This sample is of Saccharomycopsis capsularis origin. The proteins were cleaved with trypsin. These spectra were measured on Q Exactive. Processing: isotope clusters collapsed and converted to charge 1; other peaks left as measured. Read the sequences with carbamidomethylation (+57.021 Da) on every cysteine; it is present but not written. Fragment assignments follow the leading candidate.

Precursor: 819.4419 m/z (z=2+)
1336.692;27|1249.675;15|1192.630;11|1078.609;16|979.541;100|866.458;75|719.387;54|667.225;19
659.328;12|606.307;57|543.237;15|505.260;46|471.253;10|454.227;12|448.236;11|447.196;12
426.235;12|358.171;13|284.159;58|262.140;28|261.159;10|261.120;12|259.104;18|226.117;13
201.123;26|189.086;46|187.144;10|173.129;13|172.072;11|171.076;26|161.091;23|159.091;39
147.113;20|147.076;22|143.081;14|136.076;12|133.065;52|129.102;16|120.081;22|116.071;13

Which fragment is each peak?
y1 (147.11), y2 (262.14), y4 (448.24), y5 (505.26), y10 (1078.61), y12 (1249.68), b2 (189.09), y1-H2O (129.10), b2-H2O (171.08), b3-H2O (284.16), b6-NH3 (543.24), a2 (161.09), int SGN (259.10), imm. F (120.08)

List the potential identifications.
1) STLSGNILFLSGSVDK - secure, 99%

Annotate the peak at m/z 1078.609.
m/z 1078.609 is identified as y10, representing the last 10 residues (ILFLSGSVDK), charge 1+.

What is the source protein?
Elongation factor 1 alpha-like protein (DASC09_038020, A0AAV5QNT6, Saccharomycopsis crataegensis), residues 281 to 296.